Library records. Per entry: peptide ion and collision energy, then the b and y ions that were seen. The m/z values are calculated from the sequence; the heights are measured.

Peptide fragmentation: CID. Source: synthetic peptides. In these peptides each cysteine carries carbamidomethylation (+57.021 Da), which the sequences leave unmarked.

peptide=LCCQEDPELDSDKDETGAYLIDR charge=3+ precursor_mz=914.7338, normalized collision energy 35
274.12/30 (b_2)
403.23/20 (y_3)
434.15/20 (b_3)
454.75/20 (y_8^2)
516.31/50 (y_4)
562.21/30 (b_4)
640.83/50 (y_11^2)
679.38/60 (y_5)
691.25/50 (b_5)
698.34/20 (y_12^2)
741.86/120 (y_13^2)
750.41/30 (y_6)
799.37/140 (y_14^2)
806.28/180 (b_6)
807.44/180 (y_7)
853.34/30 (b_14^2)
855.91/100 (y_15^2)
903.33/30 (b_7)
908.48/70 (y_8)
968.96/859 (y_17^2)
1026.47/350 (y_18^2)
1032.38/50 (b_8)
1037.53/50 (y_9)
1091.00/250 (y_19^2)
1113.94/10 (b_19^2)
1145.46/70 (b_9)
1152.55/50 (y_10)
1155.02/170 (y_20^2)
1170.49/20 (b_20^2)
1227.03/290 (b_21^2)
1235.04/999 (y_21^2)
1260.49/40 (b_10)
1280.65/20 (y_11)
1284.54/20 (b_22^2)
1315.06/10 (y_22^2)
1462.55/10 (b_12)
1482.71/20 (y_13)
1936.91/20 (y_17)

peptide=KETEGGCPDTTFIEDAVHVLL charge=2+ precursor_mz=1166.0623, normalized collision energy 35
481.31/50 (y_4)
488.24/20 (b_4)
588.75/10 (b_11^2)
602.28/10 (b_6)
651.42/50 (y_6)
762.31/90 (b_7)
766.45/30 (y_7)
840.86/10 (b_15^2)
859.36/10 (b_8)
865.43/10 (y_15^2)
876.38/30 (b_16^2)
895.49/30 (y_8)
922.45/30 (y_17^2)
925.91/30 (b_17^2)
974.39/150 (b_9)
986.97/30 (y_18^2)
994.44/759 (b_18^2)
1008.57/40 (y_9)
1037.49/20 (y_19^2)
1043.97/999 (b_19^2)
1075.44/30 (b_10)
1100.52/709 (b_20^2)
1102.01/160 (y_20^2)
1155.64/20 (y_10)
1176.48/30 (b_11)
1256.69/30 (y_11)
1323.55/40 (b_12)
1357.74/80 (y_12)
1436.64/60 (b_13)
1565.68/40 (b_14)
1569.82/120 (y_14)
1680.71/90 (b_15)
1729.85/10 (y_15)
1751.74/30 (b_16)
1843.89/30 (y_17)
1850.81/190 (b_17)

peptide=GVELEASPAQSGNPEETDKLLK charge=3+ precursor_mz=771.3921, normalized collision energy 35
286.14/40 (b_3)
399.22/40 (b_4)
501.38/10 (y_4)
528.27/100 (b_5)
536.80/30 (y_9^2)
599.30/130 (b_6)
622.33/10 (y_11^2)
665.85/50 (y_12^2)
686.34/110 (b_7)
813.92/689 (y_15^2)
857.44/829 (y_16^2)
892.95/999 (y_17^2)
957.48/689 (y_18^2)
1014.02/430 (y_19^2)
1069.52/50 (b_11)
1078.54/140 (y_20^2)
1083.53/10 (b_21^2)

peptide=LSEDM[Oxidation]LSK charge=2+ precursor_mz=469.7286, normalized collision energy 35
147.11/30 (y_1)
201.12/260 (b_2)
234.14/80 (y_2)
330.17/20 (b_3)
347.23/40 (y_3)
369.67/30 (y_6^2)
413.19/60 (y_7^2)
445.19/60 (b_4)
494.26/80 (y_4)
592.23/30 (b_5)
609.29/240 (y_5)
705.31/60 (b_6)
738.33/999 (y_6)
792.34/60 (b_7)
825.37/509 (y_7)

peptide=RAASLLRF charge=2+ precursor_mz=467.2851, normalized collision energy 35
166.09/182 (y_1)
499.30/726 (b_5)
612.38/999 (b_6)
635.39/91 (y_5)
706.42/363 (y_6)
768.48/91 (b_7)
777.46/545 (y_7)